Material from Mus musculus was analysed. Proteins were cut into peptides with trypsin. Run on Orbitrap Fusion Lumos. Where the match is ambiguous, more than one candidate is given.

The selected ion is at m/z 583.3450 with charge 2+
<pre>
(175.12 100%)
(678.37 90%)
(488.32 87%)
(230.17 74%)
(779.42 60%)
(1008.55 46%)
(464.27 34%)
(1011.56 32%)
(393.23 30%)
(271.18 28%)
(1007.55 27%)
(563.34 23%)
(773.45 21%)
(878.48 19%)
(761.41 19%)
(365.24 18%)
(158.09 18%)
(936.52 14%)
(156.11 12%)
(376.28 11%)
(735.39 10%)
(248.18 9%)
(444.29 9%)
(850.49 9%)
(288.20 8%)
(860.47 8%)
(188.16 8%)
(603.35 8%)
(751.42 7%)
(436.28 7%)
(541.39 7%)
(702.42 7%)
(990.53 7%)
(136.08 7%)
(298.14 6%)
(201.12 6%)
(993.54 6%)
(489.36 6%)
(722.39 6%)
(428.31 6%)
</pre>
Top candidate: [TMT6plex]-YAVDTVLR
Certainty: 99%
PTMs: a TMT 6/10/11-plex tag on the N-terminus; Intensity explained: 76%; Backbone bonds with an ion: 7 of 7; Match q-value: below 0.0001; Organism: Mus musculus; Residues whose order the peaks leave open: none
Fragment annotation: 175.12 [y1], 288.20 [y2], 488.32 [y4], 603.35 [y5], 702.42 [y6], 773.45 [y7], 393.23 [b1], 464.27 [b2], 563.34 [b3], 678.37 [b4], 779.42 [b5], 878.48 [b6], 158.09 [y1-NH3], 271.18 [y2-NH3], 761.41 [b5-H2O], 860.47 [b6-H2O], 365.24 [a1], 436.28 [a2], 751.42 [a5], 850.49 [a6], 201.12 [internal-TV], 136.08 [immonium Y], 230.17 [intact tag]